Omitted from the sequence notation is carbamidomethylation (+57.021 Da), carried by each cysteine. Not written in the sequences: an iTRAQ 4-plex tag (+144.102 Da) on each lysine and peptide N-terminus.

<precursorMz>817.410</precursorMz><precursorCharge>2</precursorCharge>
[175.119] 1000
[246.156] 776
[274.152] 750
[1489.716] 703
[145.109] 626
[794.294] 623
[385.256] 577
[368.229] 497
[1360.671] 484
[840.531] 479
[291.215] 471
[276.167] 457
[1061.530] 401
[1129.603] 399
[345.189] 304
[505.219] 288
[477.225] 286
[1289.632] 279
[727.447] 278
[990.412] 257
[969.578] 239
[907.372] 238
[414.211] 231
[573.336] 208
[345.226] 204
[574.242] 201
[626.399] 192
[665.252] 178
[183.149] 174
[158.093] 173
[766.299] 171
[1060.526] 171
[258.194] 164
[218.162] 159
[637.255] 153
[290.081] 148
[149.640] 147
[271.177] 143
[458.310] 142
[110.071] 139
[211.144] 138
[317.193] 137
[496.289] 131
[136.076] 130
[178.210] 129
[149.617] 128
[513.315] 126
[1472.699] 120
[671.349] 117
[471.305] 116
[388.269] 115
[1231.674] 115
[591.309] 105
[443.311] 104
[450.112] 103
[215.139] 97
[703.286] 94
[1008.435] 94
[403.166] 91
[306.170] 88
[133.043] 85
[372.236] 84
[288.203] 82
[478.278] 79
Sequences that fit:
#1 EACCELTLQPLR (confident, 99%)
Modified residues: only the fixed ones; Monoisotopic mass: 1632.8085 Da; Intensity explained: 66%; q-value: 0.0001; From protein: Uroporphyrinogen decarboxylase (Urod, P70697); Location: 63-74; Protein's organism: Mus musculus; Neutral mass: 1632.805 Da; Termini: one end was not made by the enzyme
What each peak is:
[175.119] 1000 "y1"
[246.156] 776 "a1"
[274.152] 750 "b1"
[1489.716] 703 "unknown"
[145.109] 626 "cleaved tag"
[794.294] 623 "b5"
[385.256] 577 "y3"
[368.229] 497 "y3-NH3"
[1360.671] 484 "y11"
[840.531] 479 "y7"
[291.215] 471 "unknown"
[276.167] 457 "unknown"
[1061.530] 401 "unknown"
[1129.603] 399 "y9"
[345.189] 304 "b2"
[505.219] 288 "b3"
[477.225] 286 "a3"
[1289.632] 279 "y10"
[727.447] 278 "y6"
[990.412] 257 "b7-H2O"
[969.578] 239 "y8"
[907.372] 238 "b6"
[414.211] 231 "unknown"
[573.336] 208 "unknown"
[345.226] 204 "unknown"
[574.242] 201 "unknown"
[626.399] 192 "y5"
[665.252] 178 "b4"
[183.149] 174 "internal PL-CO"
[158.093] 173 "y1-NH3"
[766.299] 171 "a5"
[1060.526] 171 "unknown"
[258.194] 164 "unknown"
[218.162] 159 "unknown"
[637.255] 153 "a4"
[290.081] 148 "internal CE"
[149.640] 147 "unknown"
[271.177] 143 "y2-NH3"
[458.310] 142 "unknown"
[110.071] 139 "unknown"
[211.144] 138 "internal PL"
[317.193] 137 "a2"
[496.289] 131 "y4-NH3"
[136.076] 130 "unknown"
[178.210] 129 "unknown"
[149.617] 128 "unknown"
[513.315] 126 "y4"
[1472.699] 120 "unknown"
[671.349] 117 "unknown"
[471.305] 116 "unknown"
[388.269] 115 "unknown"
[1231.674] 115 "unknown"
[591.309] 105 "unknown"
[443.311] 104 "unknown"
[450.112] 103 "internal CCE"
[215.139] 97 "internal LT"
[703.286] 94 "unknown"
[1008.435] 94 "unknown"
[403.166] 91 "internal CEL"
[306.170] 88 "unknown"
[133.043] 85 "immonium C(cam)"
[372.236] 84 "unknown"
[288.203] 82 "y2"
[478.278] 79 "unknown"

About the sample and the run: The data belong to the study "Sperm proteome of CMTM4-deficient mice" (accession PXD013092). Taxon: Mus musculus. Sample details: material: sperm; itraq mix: Cmtm4 knockout and wild type. Digest: trypsin. Data acquired on Q Exactive.